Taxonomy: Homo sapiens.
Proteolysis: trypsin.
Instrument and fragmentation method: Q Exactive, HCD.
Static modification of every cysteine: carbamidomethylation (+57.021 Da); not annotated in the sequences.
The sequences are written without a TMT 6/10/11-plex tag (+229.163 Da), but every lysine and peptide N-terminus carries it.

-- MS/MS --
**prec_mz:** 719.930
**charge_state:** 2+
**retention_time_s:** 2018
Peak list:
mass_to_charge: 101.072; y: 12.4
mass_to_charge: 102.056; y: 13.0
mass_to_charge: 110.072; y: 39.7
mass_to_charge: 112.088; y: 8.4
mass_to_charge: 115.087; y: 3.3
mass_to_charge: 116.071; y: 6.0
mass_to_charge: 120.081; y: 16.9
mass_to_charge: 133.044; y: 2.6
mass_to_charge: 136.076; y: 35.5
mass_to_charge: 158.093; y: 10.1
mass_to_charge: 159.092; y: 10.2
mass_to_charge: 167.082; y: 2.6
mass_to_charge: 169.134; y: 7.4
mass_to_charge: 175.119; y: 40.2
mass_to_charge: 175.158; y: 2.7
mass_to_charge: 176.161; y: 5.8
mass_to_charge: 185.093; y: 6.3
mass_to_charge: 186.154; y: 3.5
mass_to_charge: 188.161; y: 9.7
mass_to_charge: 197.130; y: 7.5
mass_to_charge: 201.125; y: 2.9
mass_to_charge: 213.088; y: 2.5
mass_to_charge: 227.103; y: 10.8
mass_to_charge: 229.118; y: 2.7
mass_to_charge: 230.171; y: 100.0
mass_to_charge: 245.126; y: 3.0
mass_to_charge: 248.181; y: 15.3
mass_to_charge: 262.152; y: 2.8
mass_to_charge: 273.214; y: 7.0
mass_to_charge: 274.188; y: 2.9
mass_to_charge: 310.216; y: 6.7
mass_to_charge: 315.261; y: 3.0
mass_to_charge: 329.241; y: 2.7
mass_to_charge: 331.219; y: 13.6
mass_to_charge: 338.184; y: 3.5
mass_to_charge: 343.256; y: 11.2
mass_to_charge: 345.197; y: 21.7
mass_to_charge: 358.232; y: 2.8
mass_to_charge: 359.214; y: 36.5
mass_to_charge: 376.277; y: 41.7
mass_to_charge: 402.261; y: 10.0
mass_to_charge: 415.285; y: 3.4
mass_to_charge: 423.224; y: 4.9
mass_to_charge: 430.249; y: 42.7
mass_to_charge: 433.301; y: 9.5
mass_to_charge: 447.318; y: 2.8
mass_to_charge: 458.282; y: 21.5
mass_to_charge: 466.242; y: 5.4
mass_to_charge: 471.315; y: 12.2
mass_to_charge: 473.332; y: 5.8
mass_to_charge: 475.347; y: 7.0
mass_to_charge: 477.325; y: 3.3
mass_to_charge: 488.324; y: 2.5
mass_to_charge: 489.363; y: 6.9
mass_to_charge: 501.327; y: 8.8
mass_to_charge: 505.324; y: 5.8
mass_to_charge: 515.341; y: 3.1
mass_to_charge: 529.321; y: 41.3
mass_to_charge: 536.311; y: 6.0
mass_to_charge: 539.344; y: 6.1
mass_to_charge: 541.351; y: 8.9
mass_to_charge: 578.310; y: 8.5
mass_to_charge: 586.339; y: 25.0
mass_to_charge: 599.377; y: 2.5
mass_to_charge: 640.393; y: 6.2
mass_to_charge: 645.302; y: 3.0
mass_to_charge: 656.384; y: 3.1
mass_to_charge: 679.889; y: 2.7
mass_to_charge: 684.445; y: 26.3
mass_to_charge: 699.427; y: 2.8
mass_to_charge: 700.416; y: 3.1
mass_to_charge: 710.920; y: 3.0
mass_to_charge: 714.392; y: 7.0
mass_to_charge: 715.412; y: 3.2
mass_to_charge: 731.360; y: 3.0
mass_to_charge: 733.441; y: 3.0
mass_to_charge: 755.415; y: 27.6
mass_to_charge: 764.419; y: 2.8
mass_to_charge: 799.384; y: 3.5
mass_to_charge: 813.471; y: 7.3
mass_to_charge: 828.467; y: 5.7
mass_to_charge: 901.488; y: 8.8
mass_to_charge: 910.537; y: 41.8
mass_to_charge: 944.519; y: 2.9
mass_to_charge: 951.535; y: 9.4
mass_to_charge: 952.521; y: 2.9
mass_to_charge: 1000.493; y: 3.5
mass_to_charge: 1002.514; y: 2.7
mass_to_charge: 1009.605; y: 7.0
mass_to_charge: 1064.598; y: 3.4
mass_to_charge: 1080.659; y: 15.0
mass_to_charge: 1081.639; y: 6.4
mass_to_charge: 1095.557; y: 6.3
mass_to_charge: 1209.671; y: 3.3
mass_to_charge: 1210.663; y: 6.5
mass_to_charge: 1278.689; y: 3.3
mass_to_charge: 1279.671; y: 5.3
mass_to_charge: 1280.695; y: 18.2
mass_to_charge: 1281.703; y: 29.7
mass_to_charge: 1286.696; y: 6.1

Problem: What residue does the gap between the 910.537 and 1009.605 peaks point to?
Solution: That is a gap of 99.068, so it matches valine (V) (residue mass 99.068).

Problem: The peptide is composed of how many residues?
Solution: 11 residues in total.

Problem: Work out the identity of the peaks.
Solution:
immonium E: 102.056
immonium R-NH3: 112.088
y1-NH3: 158.093
y1: 175.119
cleaved tag: 230.171
y2-NH3: 245.126
y2: 262.152
int. PVL: 310.216
a1: 331.219
b1: 359.214
a2: 402.261
int. VPEP: 423.224
b2: 430.249
y4: 488.324
a3: 501.327
b3: 529.321
int. PEPVL: 536.311
y6: 684.445
p-H2O^2: 710.920
b5: 755.415
y7: 813.471
y8: 910.537
b7: 951.535
y9: 1009.605
y10: 1080.659

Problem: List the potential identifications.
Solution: EAVPEPVLLSR [near certain]

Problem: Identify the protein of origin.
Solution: Transforming growth factor beta-1 proprotein (TGFB1, P01137), residues 142 to 152.

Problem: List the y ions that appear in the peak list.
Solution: y1, y2, y4, y6, y7, y8, y9 and y10.